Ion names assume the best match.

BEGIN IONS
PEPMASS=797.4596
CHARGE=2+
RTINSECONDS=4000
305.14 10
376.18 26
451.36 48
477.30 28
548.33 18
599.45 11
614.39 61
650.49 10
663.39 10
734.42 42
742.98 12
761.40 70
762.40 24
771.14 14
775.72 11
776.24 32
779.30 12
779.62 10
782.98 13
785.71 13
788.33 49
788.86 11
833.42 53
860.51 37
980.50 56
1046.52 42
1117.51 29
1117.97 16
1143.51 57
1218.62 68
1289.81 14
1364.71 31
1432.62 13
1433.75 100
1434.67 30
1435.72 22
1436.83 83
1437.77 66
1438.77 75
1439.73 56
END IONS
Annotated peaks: 451.36 [y1]; 614.39 [y2]; 761.40 [y3]; 860.51 [y4]; 1046.52 [y6]; 1117.51 [y7]; 1218.62 [y8]; 376.18 [b1]; 477.30 [b2]; 548.33 [b3]; 734.42 [b5]; 833.42 [b6]; 980.50 [b7]; 1143.51 [b8]; 788.33 [precursor-H2O++]; 762.40 [y3 13C]
Candidate sequences:
- [+304.2071]-ATAGEVFYK[+304.2071], probability 0.99
Modifications: a TMTpro tag on the N-terminus and a TMTpro tag on K9; Chemical formula: C62[13C]14H118N12[15N]4O20; Monoisotopic mass: 1592.9059 Da; Mass error: -0.8 ppm; Explained intensity: 51%; Cleavages seen: 7 of 8; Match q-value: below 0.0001; Neutral mass: 1592.905 Da; Order not shown by the fragments: G4-E5

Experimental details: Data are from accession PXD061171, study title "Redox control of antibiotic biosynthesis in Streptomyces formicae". Origin (species): Streptomyces formicae. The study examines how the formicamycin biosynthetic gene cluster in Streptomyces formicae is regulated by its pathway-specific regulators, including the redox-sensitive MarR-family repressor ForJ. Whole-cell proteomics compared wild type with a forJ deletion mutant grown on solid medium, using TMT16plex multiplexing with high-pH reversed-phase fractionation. The sample: material: whole-cell biomass; medium: SFM agar; time: 5 days growth. The protein sample was treated with trypsin for digestion. Instrument and fragmentation method: Orbitrap Eclipse, CID. MS2 resolution: low (0.5 m/z tolerance).